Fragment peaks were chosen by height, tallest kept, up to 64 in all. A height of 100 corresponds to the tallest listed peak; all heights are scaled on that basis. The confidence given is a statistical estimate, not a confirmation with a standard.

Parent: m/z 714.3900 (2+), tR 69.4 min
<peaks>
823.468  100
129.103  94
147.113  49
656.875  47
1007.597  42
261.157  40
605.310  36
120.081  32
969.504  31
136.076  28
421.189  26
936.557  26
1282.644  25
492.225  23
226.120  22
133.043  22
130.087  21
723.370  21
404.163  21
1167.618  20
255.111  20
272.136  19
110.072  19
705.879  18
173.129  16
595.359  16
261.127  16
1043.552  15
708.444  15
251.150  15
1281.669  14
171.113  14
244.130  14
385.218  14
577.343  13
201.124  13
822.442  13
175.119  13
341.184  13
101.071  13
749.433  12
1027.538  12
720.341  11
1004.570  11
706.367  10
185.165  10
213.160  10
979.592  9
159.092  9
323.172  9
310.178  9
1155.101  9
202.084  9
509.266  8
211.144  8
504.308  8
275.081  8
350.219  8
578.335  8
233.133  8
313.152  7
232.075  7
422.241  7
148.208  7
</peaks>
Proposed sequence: DRLPLLDIAC(+57.02)NK, probability 0.99
Formula: C61H106N18O19S | Bonds covered: 10 of 11 | Protein's organism: Mus musculus | Order not fixed by the main ion series: P4-L5
Peak assignments: 129.103 (y(1)-H2O), 130.087 (y(1)-NH3), 133.043 (imm. C(cam)), 147.113 (y(1)), 211.144 (int(LP)), 232.075 (int(AC(+57.02))), 244.130 (y(2)-NH3), 255.111 (b(2)-NH3), 261.157 (y(2)), 272.136 (b(2)), 275.081 (int(C(+57.02)N)), 385.218 (b(3)), 404.163 (y(3)-NH3), 421.189 (y(3)), 492.225 (y(4)), 577.343 (b(5)-H2O), 578.335 (b(5)-NH3), 595.359 (b(5)), 605.310 (y(5)), 656.875 (y(11)++), 705.879 (p-NH3++), 708.444 (b(6)), 720.341 (y(6)), 823.468 (b(7)), 936.557 (b(8)), 979.592 (a(9)), 1007.597 (b(9)), 1043.552 (y(9)), 1167.618 (b(10)), 1281.669 (b(11))

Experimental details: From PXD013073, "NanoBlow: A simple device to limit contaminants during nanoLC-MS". The sample was sourced from Mus musculus. Digestion enzyme: trypsin. Acquired on Q Exactive with HCD.